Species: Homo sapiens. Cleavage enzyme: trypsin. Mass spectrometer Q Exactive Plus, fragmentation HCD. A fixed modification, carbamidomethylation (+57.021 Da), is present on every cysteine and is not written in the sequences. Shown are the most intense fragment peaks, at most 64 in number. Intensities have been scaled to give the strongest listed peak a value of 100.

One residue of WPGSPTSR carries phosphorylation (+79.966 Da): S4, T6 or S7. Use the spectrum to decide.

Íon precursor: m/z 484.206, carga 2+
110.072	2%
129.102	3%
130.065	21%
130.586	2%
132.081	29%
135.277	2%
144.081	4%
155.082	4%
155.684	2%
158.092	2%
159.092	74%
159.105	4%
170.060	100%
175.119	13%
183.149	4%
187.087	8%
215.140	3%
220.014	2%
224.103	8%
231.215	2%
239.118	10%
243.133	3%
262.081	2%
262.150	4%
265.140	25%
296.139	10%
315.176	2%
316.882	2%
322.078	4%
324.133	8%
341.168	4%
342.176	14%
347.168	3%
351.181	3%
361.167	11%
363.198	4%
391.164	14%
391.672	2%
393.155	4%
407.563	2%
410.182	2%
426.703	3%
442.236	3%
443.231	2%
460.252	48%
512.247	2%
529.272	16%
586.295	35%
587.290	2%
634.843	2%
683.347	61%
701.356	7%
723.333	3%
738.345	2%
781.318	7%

The modification lies on S4, hence WPGS(ph)PTSR. The site that agrees with y(3) at 363.198 and y(4) at 460.252 is S4 and not T6. It is S4, and not S7, that fits y(2) at 262.150, y(3) at 363.198 and y(4) at 460.252.

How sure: 99%
Assigned peaks: y(1) 175.119, y(2) 262.150, y(3) 363.198, y(4) 460.252, y(7) 781.318, y(7)++ 391.164, y(1)-NH3 158.092, y(4)-H2O 442.236, y(5)-H3PO4 529.272, y(5)-H3PO4++ 265.140, y(6)-H3PO4 586.295, y(7)-H3PO4 683.347, y(7)-H3PO4++ 342.176, b(4)-H3PO4 410.182, PG internal 155.082, PGS(ph) internal 322.078, imm W 159.092